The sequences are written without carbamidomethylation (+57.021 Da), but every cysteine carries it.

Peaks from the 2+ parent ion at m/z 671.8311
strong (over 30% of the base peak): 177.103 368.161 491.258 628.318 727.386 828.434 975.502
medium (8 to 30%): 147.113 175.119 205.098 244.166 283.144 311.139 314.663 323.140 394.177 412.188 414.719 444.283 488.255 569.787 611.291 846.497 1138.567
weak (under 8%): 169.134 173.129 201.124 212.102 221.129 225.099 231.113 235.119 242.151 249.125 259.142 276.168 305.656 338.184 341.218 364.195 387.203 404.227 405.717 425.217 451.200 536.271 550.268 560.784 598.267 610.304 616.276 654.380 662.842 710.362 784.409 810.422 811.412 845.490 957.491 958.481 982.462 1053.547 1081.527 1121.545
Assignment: GFYFTVHSQTR
Assignment confidence: almost certain, 99%
PTMs: none
Calculated monoisotopic mass: 1341.6466 Da
Precursor error: +0.8 ppm
Intensity explained: 86%
From protein: Collagen IV NC1 domain-containing protein (A0A8R2LTC3)
Order not fixed by the main ion series: G1-F2
Fragment annotation: 828.434 (y(7)); 628.318 (y(5)); 975.502 (y(8)); 177.103 (a(2)); 727.386 (y(6)); 491.258 (y(4)); 368.161 (b(3)); 205.098 (b(2)); 283.144 (int FY-28); 1138.567 (y(9)); 314.663 (y(5)^2); 488.255 (y(8)^2); 175.119 (y(1)); 311.139 (int FY); 569.787 (y(9)^2); 611.291 (y(5)-17); 394.177 (int YFT-18); 414.719 (y(7)^2); 412.188 (int YFT); 811.412 (y(7)-17); 404.227 (y(3)); 249.125 (int FT); 958.481 (y(8)-17); 364.195 (y(6)^2); 173.129 (int TV-28); 957.491 (y(8)-18); 810.422 (y(7)-18); 338.184 (int TVH); 231.113 (int FT-18); 276.168 (y(2)); 405.717 (y(7)-18^2); 259.142 (y(2)-17); 610.304 (y(5)-18); 221.129 (int FT-28); 387.203 (y(3)-17); 305.656 (y(5)-18^2); 560.784 (y(9)-18^2); 710.362 (y(6)-17); 225.099 (int HS); 616.276 (b(5)); 201.124 (int TV); 598.267 (b(5)-18); 425.217 (int TVHS); 1121.545 (y(9)-17)

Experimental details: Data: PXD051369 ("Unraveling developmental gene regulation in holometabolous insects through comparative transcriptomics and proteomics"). Taxon: Bombyx mori. The sample: material: whole animal; time: pupa, day 3 post-pupation; stage: pupa. Proteins were cut into peptides with trypsin. Fragmentation by HCD; spectra measured on Orbitrap Exploris 480.